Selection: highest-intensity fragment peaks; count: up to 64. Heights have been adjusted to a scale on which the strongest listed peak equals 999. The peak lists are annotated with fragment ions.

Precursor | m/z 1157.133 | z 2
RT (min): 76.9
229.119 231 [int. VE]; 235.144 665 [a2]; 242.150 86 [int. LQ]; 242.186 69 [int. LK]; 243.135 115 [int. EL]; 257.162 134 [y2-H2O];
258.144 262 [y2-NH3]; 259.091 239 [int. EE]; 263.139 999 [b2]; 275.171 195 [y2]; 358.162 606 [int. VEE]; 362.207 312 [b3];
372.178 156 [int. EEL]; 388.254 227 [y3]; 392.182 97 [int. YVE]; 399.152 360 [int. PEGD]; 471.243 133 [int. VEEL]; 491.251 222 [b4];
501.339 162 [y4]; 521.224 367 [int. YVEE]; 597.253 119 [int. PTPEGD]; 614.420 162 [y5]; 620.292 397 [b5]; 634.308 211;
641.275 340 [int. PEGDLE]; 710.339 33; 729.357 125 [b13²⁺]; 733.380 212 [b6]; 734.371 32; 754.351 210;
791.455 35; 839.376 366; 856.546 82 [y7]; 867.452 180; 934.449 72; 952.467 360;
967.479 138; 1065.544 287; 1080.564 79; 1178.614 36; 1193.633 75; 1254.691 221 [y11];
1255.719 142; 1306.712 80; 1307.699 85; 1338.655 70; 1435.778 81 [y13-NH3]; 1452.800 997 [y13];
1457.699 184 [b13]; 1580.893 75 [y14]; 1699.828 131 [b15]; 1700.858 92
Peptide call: VYVEELKPTPEGDLEILLQK
Estimated confidence: firm
Formula: C106H173N23O34; Matched intensity: 77%; Protein: Beta-lactoglobulin (LGB, P02754); Position in protein: 57-76; Taxon: Bos taurus

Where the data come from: Taxon: Arabidopsis thaliana. Experimental condition: strain: Col-0; material: roots; treatment: naphthyl acetic acid; dose: 5 µM; time: 3 days after treatment (17 days growth); medium: 0.3x Murashige and Skoog, 1% sucrose, liquid; extract: anti-GFP co-immunoprecipitation of crosslinked microsomes. The digesting enzyme was trypsin. Measured on Q Exactive.